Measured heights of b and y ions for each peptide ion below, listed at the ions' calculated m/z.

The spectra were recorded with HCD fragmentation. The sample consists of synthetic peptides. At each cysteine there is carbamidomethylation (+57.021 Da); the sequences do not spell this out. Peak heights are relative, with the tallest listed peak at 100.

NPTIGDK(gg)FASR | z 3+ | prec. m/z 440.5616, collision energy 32
1108.575 = 2 y9, 1007.527 = 3 y8, 894.443 = 20 y7, 837.421 = 8 y6, 722.394 = 6 y5, 603.317 = 4 y10^2+,
598.283 = 2 b6, 504.267 = 3 y8^2+, 480.257 = 86 y4, 447.725 = 5 y7^2+, 419.214 = 11 y6^2+, 361.701 = 6 y5^2+,
333.188 = 100 y3, 313.151 = 4 b3, 262.151 = 27 y2, 240.632 = 5 y4^2+, 212.103 = 9 b2, 175.119 = 16 y1

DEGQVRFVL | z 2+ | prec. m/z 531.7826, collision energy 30
931.463 = 26 b8, 832.395 = 36 b7, 818.488 = 100 y7, 761.467 = 12 y6, 685.326 = 24 b6, 633.408 = 40 y5,
534.340 = 32 y4, 529.225 = 2 b5, 466.235 = 2 b8^2+, 430.157 = 12 b4, 416.701 = 9 b7^2+, 343.167 = 10 b6^2+,
302.098 = 7 b3, 245.077 = 61 b2, 231.170 = 9 y2, 132.102 = 22 y1

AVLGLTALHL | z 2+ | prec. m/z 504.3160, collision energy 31
837.519 = 81 y8, 724.435 = 100 y7, 667.414 = 23 y6, 554.330 = 47 y5, 453.282 = 15 y4, 419.263 = 6 y8^2+,
382.245 = 17 y3, 341.218 = 9 b4, 334.211 = 2 y6^2+, 284.197 = 11 b3, 269.161 = 88 y2, 171.113 = 84 b2

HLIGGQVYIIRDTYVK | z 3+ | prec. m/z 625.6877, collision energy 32
1511.822 = 4 y13, 1269.720 = 5 y10, 1170.652 = 17 y9, 1007.588 = 11 y8, 981.552 = 2 b9, 894.504 = 7 y7,
869.499 = 20 y15^2+, 868.468 = 4 b8, 864.975 = 7 b15^2+, 815.441 = 16 b14^2+, 812.956 = 63 y14^2+, 781.420 = 6 y6,
756.414 = 27 y13^2+, 733.909 = 16 b13^2+, 727.904 = 4 y12^2+, 705.404 = 11 b7, 699.393 = 1 y11^2+, 683.385 = 6 b12^2+,
625.319 = 65 y5, 606.336 = 12 b6, 510.292 = 11 y4, 478.277 = 2 b5, 421.256 = 2 b4, 409.245 = 4 y3,
364.234 = 12 b3, 353.206 = 1 b7^2+, 251.150 = 100 b2, 246.181 = 20 y2, 147.113 = 57 y1

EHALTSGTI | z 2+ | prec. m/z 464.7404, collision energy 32
797.379 = 21 b8, 696.331 = 25 b7, 639.310 = 8 b6, 552.278 = 23 b5, 451.230 = 37 b4, 399.193 = 2 b8^2+,
338.146 = 84 b3, 267.109 = 73 b2, 233.150 = 27 y2, 132.102 = 100 y1

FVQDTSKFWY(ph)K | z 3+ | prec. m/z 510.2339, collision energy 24
1154.492 = 4 y8, 1039.465 = 4 y7, 953.473 = 1 b8, 938.417 = 3 y6, 851.385 = 2 y5, 806.404 = 2 b7,
723.290 = 13 y4, 691.313 = 78 y10^2+, 641.779 = 100 y9^2+, 577.750 = 38 y8^2+, 576.222 = 10 y3, 520.236 = 15 y7^2+,
490.230 = 3 b4, 469.712 = 4 y6^2+, 426.196 = 4 y5^2+, 390.142 = 9 y2, 375.203 = 6 b3, 362.149 = 2 y4^2+,
247.144 = 36 b2, 147.113 = 4 y1

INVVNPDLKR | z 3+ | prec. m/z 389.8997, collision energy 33
841.489 = 42 y7, 752.394 = 3 b7, 742.421 = 58 y6, 628.378 = 100 y5, 531.325 = 18 y4, 527.804 = 1 y9^2+,
497.290 = 1 b9^2+, 470.782 = 1 y8^2+, 421.248 = 4 y7^2+, 416.298 = 43 y3, 371.714 = 18 y6^2+, 327.203 = 5 b3,
314.692 = 49 y5^2+, 303.214 = 12 y2, 266.166 = 2 y4^2+, 228.134 = 28 b2, 208.653 = 9 y3^2+, 175.119 = 36 y1

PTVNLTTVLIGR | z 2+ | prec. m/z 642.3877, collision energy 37
1186.715 = 32 y11, 1085.668 = 59 y10, 986.599 = 96 y9, 872.556 = 48 y8, 759.472 = 100 y7, 658.425 = 42 y6,
557.377 = 20 y5, 525.303 = 6 b5, 458.309 = 17 y4, 412.219 = 27 b4, 345.224 = 11 y3, 298.176 = 12 b3,
232.140 = 18 y2, 199.108 = 60 b2, 175.119 = 33 y1

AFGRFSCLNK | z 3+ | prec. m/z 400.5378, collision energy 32
768.371 = 8 y6, 621.302 = 6 y5, 564.785 = 45 y9^2+, 534.270 = 9 y4, 491.250 = 100 y8^2+, 374.240 = 10 y3,
261.156 = 42 y2, 219.113 = 12 b2, 147.113 = 52 y1

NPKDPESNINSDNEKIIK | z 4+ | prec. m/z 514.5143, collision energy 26
1060.563 = 7 y9, 946.520 = 7 y8, 882.395 = 24 b8, 859.488 = 6 y7, 768.352 = 10 b7, 687.865 = 41 y12^2+,
681.320 = 31 b6, 647.669 = 3 y17^3+, 644.349 = 26 y11^2+, 587.327 = 43 y10^2+, 552.278 = 7 b5, 534.277 = 4 y14^3+,
530.785 = 100 y9^2+, 501.376 = 2 y4, 498.243 = 5 b9^2+, 473.764 = 26 y8^2+, 458.912 = 3 y12^3+, 455.225 = 29 b4,
441.701 = 6 b8^2+, 430.248 = 3 y7^2+, 429.902 = 2 y11^3+, 391.887 = 4 y10^3+, 384.680 = 9 b7^2+, 373.281 = 3 y3,
372.734 = 2 y6^2+, 341.164 = 16 b6^2+, 340.198 = 3 b3, 276.642 = 4 b5^2+, 260.197 = 7 y2, 228.116 = 3 b4^2+,
187.144 = 2 y3^2+, 147.113 = 15 y1